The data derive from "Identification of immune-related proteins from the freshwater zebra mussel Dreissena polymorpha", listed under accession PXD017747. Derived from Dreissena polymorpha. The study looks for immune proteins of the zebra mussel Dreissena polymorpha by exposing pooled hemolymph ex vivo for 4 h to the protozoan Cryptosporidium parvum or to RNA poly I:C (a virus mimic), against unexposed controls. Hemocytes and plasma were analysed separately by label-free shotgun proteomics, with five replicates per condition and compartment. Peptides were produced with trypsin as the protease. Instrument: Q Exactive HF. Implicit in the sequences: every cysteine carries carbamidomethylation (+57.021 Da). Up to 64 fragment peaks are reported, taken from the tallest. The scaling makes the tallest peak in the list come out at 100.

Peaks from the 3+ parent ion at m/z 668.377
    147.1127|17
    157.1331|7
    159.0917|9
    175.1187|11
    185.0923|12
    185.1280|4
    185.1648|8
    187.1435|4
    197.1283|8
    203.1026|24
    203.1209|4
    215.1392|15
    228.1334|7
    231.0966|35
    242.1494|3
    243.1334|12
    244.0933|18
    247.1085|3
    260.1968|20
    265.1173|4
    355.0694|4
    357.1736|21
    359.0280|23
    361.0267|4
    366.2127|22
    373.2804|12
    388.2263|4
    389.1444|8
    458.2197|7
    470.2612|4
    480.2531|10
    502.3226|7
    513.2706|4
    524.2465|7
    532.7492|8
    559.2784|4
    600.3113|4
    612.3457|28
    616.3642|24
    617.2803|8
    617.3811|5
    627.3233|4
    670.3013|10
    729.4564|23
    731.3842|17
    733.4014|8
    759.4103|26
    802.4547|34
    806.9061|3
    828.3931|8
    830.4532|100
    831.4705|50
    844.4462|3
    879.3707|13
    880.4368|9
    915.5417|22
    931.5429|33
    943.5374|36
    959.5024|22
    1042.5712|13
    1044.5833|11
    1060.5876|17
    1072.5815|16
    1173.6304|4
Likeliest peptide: VLRNEFALETTLNEILK
Probability: 0.99
Formula: C90H151N23O28 | Matched intensity: 67% | Bond coverage: 12 of 16 | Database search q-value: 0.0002 | Order not shown by the fragments: V1-E5
Identified fragments: b7 at 830.4532; b8 at 943.5374; int. ET at 231.0966; a7 at 802.4547; y8 at 931.5429; b5 at 612.3457; b6 at 759.4103; y5 at 616.3642; int. TT at 203.1026; y6 at 729.4564; a8 at 915.5417; int. LNE at 357.1736; y2 at 260.1968; int. NE at 244.0933; y9 at 1060.5876; y1 at 147.1127; b9 at 1072.5815; int. TL at 215.1392; y9-H2O at 1042.5712; y3 at 373.2804; int. LE at 243.1334; int. TT-H2O at 185.0923; a9 at 1044.5833; int. TL-H2O at 197.1283; a2 at 185.1648; int. LN at 228.1334; y4 at 502.3226; int. AL-CO at 157.1331; y3²⁺ at 187.1435; b10 at 1173.6304; int. AL at 185.1280; int. LNEI at 470.2612